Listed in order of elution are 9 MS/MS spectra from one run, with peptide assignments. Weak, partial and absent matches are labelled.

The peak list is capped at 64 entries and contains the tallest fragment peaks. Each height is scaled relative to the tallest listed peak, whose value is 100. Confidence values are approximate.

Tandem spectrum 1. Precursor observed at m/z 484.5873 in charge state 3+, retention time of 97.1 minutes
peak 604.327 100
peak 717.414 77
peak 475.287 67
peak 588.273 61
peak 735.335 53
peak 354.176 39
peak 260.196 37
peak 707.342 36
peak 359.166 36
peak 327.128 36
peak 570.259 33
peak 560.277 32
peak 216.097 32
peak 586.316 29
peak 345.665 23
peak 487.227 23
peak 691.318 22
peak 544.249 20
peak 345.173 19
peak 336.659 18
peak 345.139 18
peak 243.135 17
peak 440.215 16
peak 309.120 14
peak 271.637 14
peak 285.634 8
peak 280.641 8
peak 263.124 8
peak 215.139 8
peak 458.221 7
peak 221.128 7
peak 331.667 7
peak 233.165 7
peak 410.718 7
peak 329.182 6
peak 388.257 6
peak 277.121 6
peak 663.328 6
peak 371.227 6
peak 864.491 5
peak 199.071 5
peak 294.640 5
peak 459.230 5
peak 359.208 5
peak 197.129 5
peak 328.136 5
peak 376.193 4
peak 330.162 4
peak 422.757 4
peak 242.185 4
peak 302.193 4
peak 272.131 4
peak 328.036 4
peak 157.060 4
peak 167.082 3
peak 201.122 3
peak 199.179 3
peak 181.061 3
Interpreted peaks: 215.139 -> LE-CO internal; 216.097 -> SQ internal; 242.185 -> y2-H2O; 243.135 -> LE internal; 260.196 -> y2; 285.634 -> b5-H2O^2; 294.640 -> b5^2; 327.128 -> ESQ-H2O internal; 329.182 -> SQL internal; 345.139 -> ESQ internal; 359.166 -> b3; 359.208 -> y6^2; 371.227 -> y3-NH3; 388.257 -> y3; 458.221 -> LESQ internal; 459.230 -> a4; 475.287 -> y4; 487.227 -> b4; 560.277 -> a5; 570.259 -> b5-H2O; 586.316 -> y5-H2O; 588.273 -> b5; 604.327 -> y5; 707.342 -> a6; 717.414 -> y6; 735.335 -> b6; 864.491 -> y7
Match: SDRQTFLESQLK
P(correct): 99%
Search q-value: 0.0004 | Measured neutral mass: 1450.740 Da | Stretches of unproven order: S1-R3, L11-K12

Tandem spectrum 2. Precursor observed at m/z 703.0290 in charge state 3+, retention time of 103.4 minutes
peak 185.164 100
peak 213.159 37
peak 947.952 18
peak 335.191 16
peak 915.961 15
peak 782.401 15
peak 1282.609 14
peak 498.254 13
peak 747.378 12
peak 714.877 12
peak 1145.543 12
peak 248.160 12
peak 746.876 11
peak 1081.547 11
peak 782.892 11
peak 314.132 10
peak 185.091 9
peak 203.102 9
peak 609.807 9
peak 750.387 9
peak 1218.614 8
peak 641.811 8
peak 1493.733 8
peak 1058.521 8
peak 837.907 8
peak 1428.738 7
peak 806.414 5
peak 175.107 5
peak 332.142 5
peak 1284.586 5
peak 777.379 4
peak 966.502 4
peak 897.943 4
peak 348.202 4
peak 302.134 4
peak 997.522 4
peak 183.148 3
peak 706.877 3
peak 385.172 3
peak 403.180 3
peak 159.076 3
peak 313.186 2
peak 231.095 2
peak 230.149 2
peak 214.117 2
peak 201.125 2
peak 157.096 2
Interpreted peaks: 175.107 -> TT-CO internal; 185.091 -> TT-H2O internal; 185.164 -> a2; 201.125 -> VT internal; 203.102 -> TT internal; 213.159 -> b2; 214.117 -> NV internal; 230.149 -> y2-H2O; 231.095 -> TE internal; 248.160 -> y2; 302.134 -> TEA internal; 314.132 -> TTE-H2O internal; 332.142 -> TTE internal; 335.191 -> y3; 348.202 -> PIH internal; 403.180 -> TTEA internal; 498.254 -> y4; 609.807 -> y11-CH4SO^2; 641.811 -> y11^2; 714.877 -> y13-CH4SO^2; 746.876 -> y13^2; 747.378 -> y13^2 13C; 782.401 -> y14^2; 837.907 -> y15-H2O^2; 915.961 -> y17-CH4SO^2; 947.952 -> y17^2; 1058.521 -> y9; 1081.547 -> y10-CH4SO; 1145.543 -> y10; 1218.614 -> y11-CH4SO; 1282.609 -> y11; 1428.738 -> y13-CH4SO
Match: IVTTEAPIHSSNVM[Oxidation]LYSTK
P(correct): 99%
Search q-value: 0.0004 | Measured neutral mass: 2106.065 Da | Stretches of unproven order: I1-V2, T3-E5, P7-I8, S11-L15, T18-K19

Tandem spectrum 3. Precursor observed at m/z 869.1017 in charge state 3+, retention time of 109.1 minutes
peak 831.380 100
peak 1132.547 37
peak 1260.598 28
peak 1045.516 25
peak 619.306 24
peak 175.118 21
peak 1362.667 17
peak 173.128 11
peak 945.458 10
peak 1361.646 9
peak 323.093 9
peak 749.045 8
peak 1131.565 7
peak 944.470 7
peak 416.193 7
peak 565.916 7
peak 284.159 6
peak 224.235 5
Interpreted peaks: 175.118 -> y1; 416.193 -> y7^2; 619.306 -> y5; 831.380 -> y7; 944.470 -> y8; 945.458 -> y18^2; 1045.516 -> y9; 1131.565 -> b11; 1132.547 -> y10; 1260.598 -> y12; 1361.646 -> y13
Match: DKGTGKEQSISITGASTLPDTEVDR
P(correct): 90%
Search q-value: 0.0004 | Measured neutral mass: 2604.283 Da | Stretches of unproven order: D1-E7, Q8-S11, G14-A15, P19-D20, T21-D24

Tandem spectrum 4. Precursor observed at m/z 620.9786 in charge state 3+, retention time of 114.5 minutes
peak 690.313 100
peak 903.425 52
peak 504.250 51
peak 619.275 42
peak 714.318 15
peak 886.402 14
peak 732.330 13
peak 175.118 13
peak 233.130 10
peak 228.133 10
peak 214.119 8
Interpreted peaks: 175.118 -> y1; 214.119 -> NV internal; 228.133 -> LN internal; 233.130 -> a2; 504.250 -> y5; 619.275 -> y6; 690.313 -> y7; 714.318 -> b6-H2O; 732.330 -> b6; 886.402 -> y9-NH3; 903.425 -> y9
Match: M[Oxidation]IQQQSLLNVADNSGAR
P(correct): 70%
Not ruled out: M[Oxidation]IQQQSILNVADNSGAR (20%)
I/L variants: identical fragment masses.
Measured neutral mass: 1859.914 Da

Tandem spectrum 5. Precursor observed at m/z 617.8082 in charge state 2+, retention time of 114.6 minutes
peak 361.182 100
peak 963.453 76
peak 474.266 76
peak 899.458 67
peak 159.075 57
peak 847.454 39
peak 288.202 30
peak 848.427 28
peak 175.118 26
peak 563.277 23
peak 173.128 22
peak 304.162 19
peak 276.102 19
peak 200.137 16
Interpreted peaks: 159.075 -> b2; 175.118 -> y1; 304.162 -> y2; 361.182 -> y3; 474.266 -> y4; 848.427 -> y7; 899.458 -> y8-CH4SO; 963.453 -> y8
Match: ASLDM[Oxidation]NLLGER
P(correct): 99%
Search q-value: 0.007 | Measured neutral mass: 1233.602 Da | Stretches of unproven order: A1-S2, M5-L7

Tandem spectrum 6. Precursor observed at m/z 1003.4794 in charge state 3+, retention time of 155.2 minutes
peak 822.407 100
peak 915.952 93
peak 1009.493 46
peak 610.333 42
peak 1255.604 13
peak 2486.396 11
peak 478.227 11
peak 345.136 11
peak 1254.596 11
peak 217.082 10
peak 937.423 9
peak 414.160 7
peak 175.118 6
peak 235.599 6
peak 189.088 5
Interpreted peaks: 175.118 -> y1; 189.088 -> a2; 217.082 -> b2; 345.136 -> b3; 414.160 -> b4-H2O; 478.227 -> QSYV internal; 610.333 -> y5; 822.407 -> y7; 915.952 -> y17^2; 937.423 -> y8; 1254.596 -> y11; 1255.604 -> y11 13C
Match: SEQSYVLQAGDPPGPEVGFIDPDSGKYR
P(correct): 90%
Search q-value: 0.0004 | Measured neutral mass: 3007.416 Da | Stretches of unproven order: S1-E2, S4-D11, P12-V17, G18-I20, P22-D23, S24-Y27

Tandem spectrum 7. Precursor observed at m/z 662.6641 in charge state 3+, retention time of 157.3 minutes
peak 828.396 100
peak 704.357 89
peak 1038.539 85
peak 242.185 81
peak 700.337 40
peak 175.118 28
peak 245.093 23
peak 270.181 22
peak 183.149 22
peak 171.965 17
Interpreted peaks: 175.118 -> y1; 242.185 -> b2; 245.093 -> PM[Oxidation] internal; 700.337 -> y5; 704.357 -> b6; 828.396 -> y6; 1038.539 -> y8
Match: LKAEDFPM[Oxidation]PLQFTNYR
P(correct): 90%
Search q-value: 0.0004 | Measured neutral mass: 1984.970 Da | Stretches of unproven order: L1-K2, A3-F6, P7-M8, P9-L10, F12-Y15

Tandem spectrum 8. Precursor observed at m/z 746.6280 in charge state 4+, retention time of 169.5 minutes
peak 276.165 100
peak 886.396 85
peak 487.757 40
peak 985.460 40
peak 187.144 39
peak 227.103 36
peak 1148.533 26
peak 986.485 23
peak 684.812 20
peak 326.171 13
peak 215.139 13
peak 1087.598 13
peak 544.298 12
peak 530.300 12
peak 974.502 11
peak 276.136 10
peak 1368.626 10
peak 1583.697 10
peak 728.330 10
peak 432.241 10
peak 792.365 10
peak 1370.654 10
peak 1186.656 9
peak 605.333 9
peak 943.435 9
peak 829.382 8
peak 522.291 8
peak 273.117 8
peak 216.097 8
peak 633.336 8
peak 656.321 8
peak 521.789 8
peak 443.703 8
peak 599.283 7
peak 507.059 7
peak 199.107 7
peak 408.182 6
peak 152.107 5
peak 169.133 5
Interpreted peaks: 187.144 -> a2; 199.107 -> TP internal; 215.139 -> b2; 216.097 -> SQ internal; 227.103 -> PE internal; 273.117 -> SQG internal; 276.165 -> y2; 326.171 -> PEV internal; 443.703 -> y8^2; 521.789 -> b10-H2O^2; 522.291 -> b5-H2O; 599.283 -> y5; 633.336 -> PEVVAH internal; 684.812 -> y12^2; 728.330 -> y6; 792.365 -> y14^2; 829.382 -> y7; 886.396 -> y8; 985.460 -> y9; 1148.533 -> y10; 1368.626 -> y12; 1583.697 -> y14
Match: LTPEVVAHVNQLVSQGYYVGTEHADTR
P(correct): 90%
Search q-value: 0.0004 | Measured neutral mass: 2982.483 Da | Stretches of unproven order: L1-T2, P3-V13, S14-Q15, G16-Y17, H23-D25, T26-R27

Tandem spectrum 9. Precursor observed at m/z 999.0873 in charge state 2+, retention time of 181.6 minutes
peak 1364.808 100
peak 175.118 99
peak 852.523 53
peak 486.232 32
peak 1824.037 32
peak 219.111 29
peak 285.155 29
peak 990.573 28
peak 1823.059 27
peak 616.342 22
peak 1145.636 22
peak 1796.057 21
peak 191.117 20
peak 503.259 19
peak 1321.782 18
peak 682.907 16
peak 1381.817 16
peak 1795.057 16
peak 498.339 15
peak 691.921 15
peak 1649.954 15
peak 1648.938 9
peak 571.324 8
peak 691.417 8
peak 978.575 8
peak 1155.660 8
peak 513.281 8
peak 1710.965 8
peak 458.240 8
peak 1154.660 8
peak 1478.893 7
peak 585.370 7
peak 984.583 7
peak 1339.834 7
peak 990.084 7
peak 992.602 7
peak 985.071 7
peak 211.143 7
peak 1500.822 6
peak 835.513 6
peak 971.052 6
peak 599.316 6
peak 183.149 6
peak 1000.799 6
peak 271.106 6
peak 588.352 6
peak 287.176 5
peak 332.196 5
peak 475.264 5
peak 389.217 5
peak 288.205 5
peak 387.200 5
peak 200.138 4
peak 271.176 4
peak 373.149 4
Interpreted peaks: 175.118 -> y1; 183.149 -> LP-CO internal; 191.117 -> a2; 211.143 -> LP internal; 219.111 -> b2; 271.176 -> y2-NH3; 285.155 -> IGN internal; 288.205 -> y2; 332.196 -> b3; 389.217 -> b4; 475.264 -> a5; 486.232 -> b5-NH3; 498.339 -> y4; 503.259 -> b5; 585.370 -> y5; 588.352 -> a6; 599.316 -> b6-NH3; 616.342 -> b6; 682.907 -> y12-NH3^2; 691.417 -> y12^2; 852.523 -> y8; 990.084 -> prec-H2O^2; 990.573 -> prec-NH3^2; 1145.636 -> b10; 1154.660 -> y10-NH3; 1155.660 -> y10-NH3 13C; 1364.808 -> y12-NH3; 1381.817 -> y12; 1648.938 -> y15-NH3; 1649.954 -> y15-NH3 13C; 1795.057 -> a17; 1796.057 -> a17 13C; 1823.059 -> b17
Match: AFIGNLPIYRPGLSPILR
P(correct): 99%
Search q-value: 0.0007 | Measured neutral mass: 1996.160 Da | Stretches of unproven order: A1-F2, P7-R10, P11-L13, P15-I16

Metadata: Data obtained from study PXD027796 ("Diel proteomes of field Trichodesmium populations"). Hand-picked colonies rinsed in filtered seawater, collected on 0.2 µm filters and flash frozen; SDS protein extraction, tube-gel trypsin digestion; 4 h C18 nanoLC gradient on a Q Exactive HF, MS1 m/z 380-1280, data-dependent acquisition. Conditions of this sample: organism: Trichodesmium; material: colonies of mixed morphology; setting: open ocean surface, subtropical Atlantic; extract: SDS protein extract, tryptic digest. Digestion protease: trypsin. MS instrument: Q Exactive HF.